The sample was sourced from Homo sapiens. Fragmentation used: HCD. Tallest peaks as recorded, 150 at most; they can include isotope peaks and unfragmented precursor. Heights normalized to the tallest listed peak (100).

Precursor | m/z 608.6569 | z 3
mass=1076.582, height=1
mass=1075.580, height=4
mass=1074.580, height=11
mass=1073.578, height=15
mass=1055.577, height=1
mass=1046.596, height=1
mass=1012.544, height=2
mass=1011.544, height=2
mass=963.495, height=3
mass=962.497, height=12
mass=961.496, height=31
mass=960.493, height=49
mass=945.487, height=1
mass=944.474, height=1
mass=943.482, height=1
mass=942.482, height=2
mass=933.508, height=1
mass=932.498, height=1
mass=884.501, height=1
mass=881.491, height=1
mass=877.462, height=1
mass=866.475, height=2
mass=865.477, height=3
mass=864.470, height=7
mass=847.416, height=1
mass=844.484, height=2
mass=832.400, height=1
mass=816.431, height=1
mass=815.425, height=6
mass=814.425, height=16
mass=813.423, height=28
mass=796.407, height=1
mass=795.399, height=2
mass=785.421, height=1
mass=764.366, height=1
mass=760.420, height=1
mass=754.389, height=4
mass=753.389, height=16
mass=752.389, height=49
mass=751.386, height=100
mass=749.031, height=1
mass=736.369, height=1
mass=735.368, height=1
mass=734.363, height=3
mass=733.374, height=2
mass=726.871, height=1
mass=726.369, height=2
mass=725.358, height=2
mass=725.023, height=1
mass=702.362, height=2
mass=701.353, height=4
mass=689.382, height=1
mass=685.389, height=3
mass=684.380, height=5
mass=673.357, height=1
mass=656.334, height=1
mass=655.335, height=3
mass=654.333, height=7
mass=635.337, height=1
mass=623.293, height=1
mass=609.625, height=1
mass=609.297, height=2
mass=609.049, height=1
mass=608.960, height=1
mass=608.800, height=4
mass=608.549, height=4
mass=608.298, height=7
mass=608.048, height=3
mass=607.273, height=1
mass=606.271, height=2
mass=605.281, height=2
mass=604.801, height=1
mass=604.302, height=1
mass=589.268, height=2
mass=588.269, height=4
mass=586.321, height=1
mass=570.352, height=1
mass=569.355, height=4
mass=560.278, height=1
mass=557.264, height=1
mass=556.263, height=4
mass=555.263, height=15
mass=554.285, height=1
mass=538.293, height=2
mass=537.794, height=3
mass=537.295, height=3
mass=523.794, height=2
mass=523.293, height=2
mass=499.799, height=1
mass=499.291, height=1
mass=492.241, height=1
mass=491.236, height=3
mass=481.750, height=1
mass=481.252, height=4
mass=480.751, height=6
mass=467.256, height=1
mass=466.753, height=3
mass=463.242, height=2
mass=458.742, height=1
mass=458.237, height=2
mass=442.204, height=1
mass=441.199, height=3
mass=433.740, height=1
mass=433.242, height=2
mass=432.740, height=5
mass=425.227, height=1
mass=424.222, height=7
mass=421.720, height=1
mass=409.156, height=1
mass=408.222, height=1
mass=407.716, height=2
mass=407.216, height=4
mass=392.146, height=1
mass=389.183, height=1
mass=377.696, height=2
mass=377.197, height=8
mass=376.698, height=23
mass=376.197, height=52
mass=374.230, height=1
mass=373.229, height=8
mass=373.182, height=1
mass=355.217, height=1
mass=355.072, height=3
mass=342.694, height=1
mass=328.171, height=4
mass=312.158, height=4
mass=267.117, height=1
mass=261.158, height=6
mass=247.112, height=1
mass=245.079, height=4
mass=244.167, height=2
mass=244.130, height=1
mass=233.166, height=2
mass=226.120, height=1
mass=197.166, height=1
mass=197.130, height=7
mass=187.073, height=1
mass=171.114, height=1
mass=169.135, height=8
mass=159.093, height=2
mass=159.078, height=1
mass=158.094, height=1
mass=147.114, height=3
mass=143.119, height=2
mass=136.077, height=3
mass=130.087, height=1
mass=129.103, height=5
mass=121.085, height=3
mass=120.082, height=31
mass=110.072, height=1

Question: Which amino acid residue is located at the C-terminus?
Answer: Lysine [K].

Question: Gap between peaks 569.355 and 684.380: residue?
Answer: The match is aspartate (D): gap 115.025, residue mass 115.027.

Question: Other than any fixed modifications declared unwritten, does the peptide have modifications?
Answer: Modifications to report: none.

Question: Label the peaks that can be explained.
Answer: [(147.114, "y1"), (261.158, "y2"), (424.222, "y3"), (555.263, "y4"), (654.333, "y5"), (751.386, "y6"), (376.197, "y6²⁺"), (864.470, "y7"), (432.740, "y7²⁺"), (1011.544, "y8"), (373.229, "b3"), (569.355, "b5"), (684.380, "b6"), (342.694, "b6²⁺"), (813.423, "b7"), (407.216, "b7²⁺"), (960.493, "b8"), (480.751, "b8²⁺"), (1073.578, "b9"), (537.295, "b9²⁺"), (129.103, "y1-H2O"), (130.087, "y1-NH3"), (244.130, "y2-NH3"), (734.363, "y6-NH3"), (355.217, "b3-H2O"), (942.482, "b8-H2O"), (932.498, "a8"), (169.135, "int PV-CO"), (197.130, "int PV"), (245.079, "int DE"), (312.158, "int PVD"), (328.171, "int PVM"), (392.146, "int DEF"), (409.156, "int MYN"), (441.199, "int PVDE"), (491.236, "int PVMY"), (588.269, "int PVDEF"), (605.281, "int PVMYN"), (701.353, "int PVDEFL"), (120.082, "F immonium"), (136.077, "Y immonium"), (121.085, "F immonium iso1"), (374.230, "b3 iso1"), (376.698, "y6²⁺ iso1"), (377.197, "y6²⁺ iso2"), (377.696, "y6²⁺ iso3"), (407.716, "b7²⁺ iso1"), (408.222, "b7²⁺ iso2"), (425.227, "y3 iso1"), (433.242, "y7²⁺ iso1"), (433.740, "y7²⁺ iso2"), (442.204, "int PVDE iso1"), (481.252, "b8²⁺ iso1"), (481.750, "b8²⁺ iso2"), (492.241, "int PVMY iso1"), (537.794, "b9²⁺ iso1"), (538.293, "b9²⁺ iso2"), (556.263, "y4 iso1"), (557.264, "y4 iso2"), (589.268, "int PVDEF iso1"), (655.335, "y5 iso1"), (656.334, "y5 iso2"), (685.389, "b6 iso1"), (702.362, "int PVDEFL iso1"), (735.368, "y6-NH3 iso1"), (736.369, "y6-NH3 iso2"), (752.389, "y6 iso1"), (753.389, "y6 iso2"), (754.389, "y6 iso3"), (814.425, "b7 iso1"), (815.425, "b7 iso2"), (816.431, "b7 iso3"), (865.477, "y7 iso1"), (866.475, "y7 iso2"), (933.508, "a8 iso1"), (943.482, "b8-H2O iso1"), (961.496, "b8 iso1"), (962.497, "b8 iso2"), (963.495, "b8 iso3"), (1012.544, "y8 iso1"), (1074.580, "b9 iso1"), (1075.580, "b9 iso2"), (1076.582, "b9 iso3")]

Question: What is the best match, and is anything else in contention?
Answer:
1. KMLPVDEFLPVMYNK (near certain, 99%)

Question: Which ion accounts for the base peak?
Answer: That's y6 at m/z 751.386, in other words the last 6 residues (PVMYNK), charge 1+.

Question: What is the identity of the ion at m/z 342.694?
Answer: The peak at m/z 342.694 belongs to b6²⁺, i.e. the first 6 residues (KMLPVD), charge 2+.

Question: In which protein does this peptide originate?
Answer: Procollagen galactosyltransferase 2 (COLGALT2, Q8IYK4), residues 518 to 532.

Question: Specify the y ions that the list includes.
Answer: y1, y2, y3, y4, y5, y6, y7 and y8.